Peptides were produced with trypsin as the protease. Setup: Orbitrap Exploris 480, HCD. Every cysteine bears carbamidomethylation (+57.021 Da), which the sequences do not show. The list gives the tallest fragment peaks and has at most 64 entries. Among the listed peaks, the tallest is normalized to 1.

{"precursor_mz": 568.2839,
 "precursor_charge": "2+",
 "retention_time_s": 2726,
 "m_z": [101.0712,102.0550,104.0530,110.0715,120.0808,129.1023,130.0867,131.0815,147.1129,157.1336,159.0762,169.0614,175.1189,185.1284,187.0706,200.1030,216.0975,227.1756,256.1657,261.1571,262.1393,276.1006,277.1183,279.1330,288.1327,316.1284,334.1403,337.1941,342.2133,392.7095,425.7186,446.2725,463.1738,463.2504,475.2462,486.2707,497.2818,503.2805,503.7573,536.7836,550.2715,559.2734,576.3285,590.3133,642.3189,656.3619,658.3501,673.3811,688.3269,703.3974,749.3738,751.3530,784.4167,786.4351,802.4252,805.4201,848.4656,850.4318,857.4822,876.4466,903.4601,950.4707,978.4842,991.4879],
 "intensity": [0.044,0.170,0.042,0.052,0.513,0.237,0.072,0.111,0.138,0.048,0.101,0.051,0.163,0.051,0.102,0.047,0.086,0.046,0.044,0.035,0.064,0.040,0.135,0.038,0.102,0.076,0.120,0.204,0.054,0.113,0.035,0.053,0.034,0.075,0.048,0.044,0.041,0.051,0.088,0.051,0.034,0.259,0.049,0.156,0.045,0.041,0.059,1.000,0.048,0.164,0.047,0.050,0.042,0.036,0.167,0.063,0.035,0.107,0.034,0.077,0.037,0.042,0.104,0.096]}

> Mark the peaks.
y1 175.1189, y3 463.2504, y4 576.3285, y5 673.3811, y5++ 337.1941, y6 802.4252, y7++ 475.2462, y8++ 503.7573, b2 187.0706, b3 334.1403, y5-NH3 656.3619, y6-H2O 784.4167, y6-H2O++ 392.7095, b2-H2O 169.0614, b3-H2O 316.1284, a1 102.0550, a2 159.0762, precursor-H2O++ 559.2734, FE internal 277.1183, imm F 120.0808

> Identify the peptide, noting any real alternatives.
1. EGFEPICKR	99%

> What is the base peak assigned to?
You are looking at y5 at m/z 673.3811, which corresponds to the last 5 residues (PICKR), charge 1+.

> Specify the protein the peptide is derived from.
Formyltetrahydrofolate deformylase (purU, Q1MMT0, Rhizobium johnstonii), residues 64 to 72 (shared; other genes: 1).